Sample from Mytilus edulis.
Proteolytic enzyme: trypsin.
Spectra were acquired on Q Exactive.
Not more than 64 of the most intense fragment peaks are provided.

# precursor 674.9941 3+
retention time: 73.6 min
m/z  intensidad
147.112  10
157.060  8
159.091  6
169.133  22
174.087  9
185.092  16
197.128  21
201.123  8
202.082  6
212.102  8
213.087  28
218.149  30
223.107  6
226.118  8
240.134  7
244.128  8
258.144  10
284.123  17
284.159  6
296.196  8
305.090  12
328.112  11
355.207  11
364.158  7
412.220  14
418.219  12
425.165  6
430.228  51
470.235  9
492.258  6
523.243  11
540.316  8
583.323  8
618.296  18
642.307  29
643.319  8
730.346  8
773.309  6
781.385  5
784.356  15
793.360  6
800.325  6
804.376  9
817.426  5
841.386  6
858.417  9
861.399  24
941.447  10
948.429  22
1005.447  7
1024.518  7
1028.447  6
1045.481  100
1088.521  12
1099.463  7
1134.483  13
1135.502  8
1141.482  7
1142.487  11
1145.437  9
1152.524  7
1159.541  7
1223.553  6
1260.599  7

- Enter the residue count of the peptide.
  Peptide length = 18 residues.

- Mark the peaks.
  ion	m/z
y1 +K	147.11
y2 +A	218.15
y3 +H	355.21
y4 +D	470.24
y5 +L	583.32
y7 +QM(ox)	858.42
y8 +M(ox)	1005.45
y9 +F	1152.52
y10 +A	1223.55
b2 +NS	202.08
y2-NH3	201.12
y7-NH3	841.39
y8-CH4SO	941.45
y9-CH4SO	1088.52
y11-CH4SO	1260.60
y14-H2O++	804.38
a2	174.09

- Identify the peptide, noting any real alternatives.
  1. NSPVVTTTAFM(ox)QM(ox)LDHAK | confident

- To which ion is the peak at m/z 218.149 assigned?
  It is y2 at m/z 218.149: the last 2 residues (AK), charge 1+.